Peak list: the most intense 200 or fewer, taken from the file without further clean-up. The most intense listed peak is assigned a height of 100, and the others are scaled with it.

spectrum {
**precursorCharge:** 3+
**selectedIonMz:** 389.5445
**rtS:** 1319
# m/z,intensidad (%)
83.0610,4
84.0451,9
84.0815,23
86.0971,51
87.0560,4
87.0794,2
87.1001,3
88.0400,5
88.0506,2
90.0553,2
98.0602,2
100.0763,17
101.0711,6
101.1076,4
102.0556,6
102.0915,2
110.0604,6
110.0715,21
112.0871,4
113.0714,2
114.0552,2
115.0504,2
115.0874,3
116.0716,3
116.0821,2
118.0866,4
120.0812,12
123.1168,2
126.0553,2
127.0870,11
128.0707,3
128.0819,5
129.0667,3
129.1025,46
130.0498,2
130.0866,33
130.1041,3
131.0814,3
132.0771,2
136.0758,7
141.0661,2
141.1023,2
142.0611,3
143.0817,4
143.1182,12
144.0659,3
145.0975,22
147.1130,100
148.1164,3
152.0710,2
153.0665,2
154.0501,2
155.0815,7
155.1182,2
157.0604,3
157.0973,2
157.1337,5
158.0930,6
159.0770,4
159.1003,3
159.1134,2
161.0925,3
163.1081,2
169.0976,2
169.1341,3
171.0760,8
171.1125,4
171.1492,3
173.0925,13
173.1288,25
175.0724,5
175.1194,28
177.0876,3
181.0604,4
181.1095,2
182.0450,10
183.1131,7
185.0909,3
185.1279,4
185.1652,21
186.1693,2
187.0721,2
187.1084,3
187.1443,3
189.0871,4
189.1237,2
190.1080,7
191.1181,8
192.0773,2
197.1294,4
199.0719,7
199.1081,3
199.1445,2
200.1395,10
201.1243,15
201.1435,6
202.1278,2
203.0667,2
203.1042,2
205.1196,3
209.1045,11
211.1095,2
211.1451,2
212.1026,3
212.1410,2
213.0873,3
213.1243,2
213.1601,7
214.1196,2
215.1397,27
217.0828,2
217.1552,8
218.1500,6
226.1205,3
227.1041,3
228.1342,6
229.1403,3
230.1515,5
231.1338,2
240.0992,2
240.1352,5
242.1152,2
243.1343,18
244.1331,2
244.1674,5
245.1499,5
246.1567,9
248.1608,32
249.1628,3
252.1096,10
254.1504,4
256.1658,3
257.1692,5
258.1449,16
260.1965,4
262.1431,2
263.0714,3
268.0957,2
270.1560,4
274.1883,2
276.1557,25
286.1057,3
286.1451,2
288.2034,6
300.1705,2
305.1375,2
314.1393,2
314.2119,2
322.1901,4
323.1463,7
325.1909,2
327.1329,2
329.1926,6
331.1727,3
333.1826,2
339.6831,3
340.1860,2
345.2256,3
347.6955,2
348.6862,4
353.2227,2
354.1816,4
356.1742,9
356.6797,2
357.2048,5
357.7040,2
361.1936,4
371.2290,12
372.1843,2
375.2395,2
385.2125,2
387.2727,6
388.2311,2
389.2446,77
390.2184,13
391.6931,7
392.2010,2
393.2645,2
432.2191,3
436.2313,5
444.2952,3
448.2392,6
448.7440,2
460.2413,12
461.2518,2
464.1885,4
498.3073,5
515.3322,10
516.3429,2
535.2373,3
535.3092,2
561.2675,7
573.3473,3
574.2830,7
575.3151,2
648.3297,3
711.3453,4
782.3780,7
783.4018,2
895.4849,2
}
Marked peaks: y1 +K = 147.1130 | y2 +T = 248.1608 | y4 +PD = 460.2413 | y5 +N = 574.2830 | y6 +H = 711.3453 | y6²⁺ = 356.1742 | y7 +A = 782.3780 | y7²⁺ = 391.6931 | y8²⁺ +I = 448.2392 | b2 +AT = 173.0925 | y1-H2O = 129.1025 | y1-NH3 = 130.0866 | y2-H2O = 230.1515 | y2-NH3 = 231.1338 | y2-NH3²⁺ = 116.0716 | b2-H2O = 155.0815 | b3-H2O = 254.1504 | a2 = 145.0975 | a3 = 244.1674 | int IAH = 322.1901 | int AHN = 323.1463 | int NPD = 327.1329 | int IAHN = 436.2313 | int HNPD = 464.1885 | K-NH3 immonium = 84.0815 | L/I immonium = 86.0971 | N immonium = 87.0560 | D immonium = 88.0400 | K immonium = 101.1076 | H immonium = 110.0715 | L/I immonium iso1 = 87.1001 | y1-H2O iso1 = 130.1041 | y1 iso1 = 148.1164 | y2 iso1 = 249.1628 | y6²⁺ iso1 = 356.6797 | y8²⁺ iso1 = 448.7440
Interpretation: ATVIAHNPDTK
Match confidence: 0.99
Mods: none; Chemical formula: C50H83N15O17; Calculated mass: 1165.6091 Da; Precursor mass error: +2.2 ppm; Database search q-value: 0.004; From protein: Large ribosomal subunit protein uL2 (rpl-8, Q9XVF7); Location: 134-144; Order not fixed by the main ion series: A1-T2, P8-D9

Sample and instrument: The study covers Caenorhabditis elegans and Homo sapiens. Proteolysis was carried out with trypsin. MS2 spectra: HCD, acquired on Q Exactive HF.